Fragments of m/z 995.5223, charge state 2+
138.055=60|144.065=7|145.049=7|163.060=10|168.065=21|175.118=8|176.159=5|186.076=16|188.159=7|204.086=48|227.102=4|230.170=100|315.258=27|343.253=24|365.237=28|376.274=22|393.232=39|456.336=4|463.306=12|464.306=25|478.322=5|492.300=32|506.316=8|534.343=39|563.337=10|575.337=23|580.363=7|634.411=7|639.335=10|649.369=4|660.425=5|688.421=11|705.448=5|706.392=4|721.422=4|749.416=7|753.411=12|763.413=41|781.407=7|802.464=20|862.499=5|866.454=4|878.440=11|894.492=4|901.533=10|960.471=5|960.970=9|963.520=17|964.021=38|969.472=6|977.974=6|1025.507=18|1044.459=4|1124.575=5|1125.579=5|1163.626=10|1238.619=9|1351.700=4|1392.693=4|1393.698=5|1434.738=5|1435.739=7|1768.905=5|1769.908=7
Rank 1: [+229.1629]-YVM[+15.9949]INVFDGGDASK[+229.1629]
Probability correct: 0.99
Other possibilities: n/a
PTMs: a TMT 6/10/11-plex tag on the N-terminus, oxidation on M3 and a TMT 6/10/11-plex tag on K14
Calculated monoisotopic mass: 1989.0283 Da
Precursor error: +0.9 ppm
Intensity explained: 60%
Interpreted peaks:
230.170  intact tag
365.237  a1+
376.274  y1+
393.232  b1+
463.306  y2+
464.306  a2+
492.300  b2+
534.343  y3+
575.337  b3-CH4SO+
639.335  b3+
649.369  y4+
688.421  b4-CH4SO+
706.392  y5+
763.413  y6+
802.464  b5-CH4SO+
866.454  b5+
878.440  y7+
901.533  b6-CH4SO+
963.520  prec-CH4SO++
964.021  prec-CH4SO++ isotope
1025.507  y8+
1124.575  y9+
1125.579  y9+ isotope
1163.626  b8-CH4SO+
1238.619  y10+
1351.700  y11+
1392.693  b11-CH4SO+
1393.698  b11-CH4SO+ isotope
1434.738  y12-CH4SO+
1435.739  y12-CH4SO+ isotope

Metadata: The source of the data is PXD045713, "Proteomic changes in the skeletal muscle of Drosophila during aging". The biological material was derived from Drosophila melanogaster. Peptides were generated by digestion with trypsin. Measured on Orbitrap Fusion (HCD).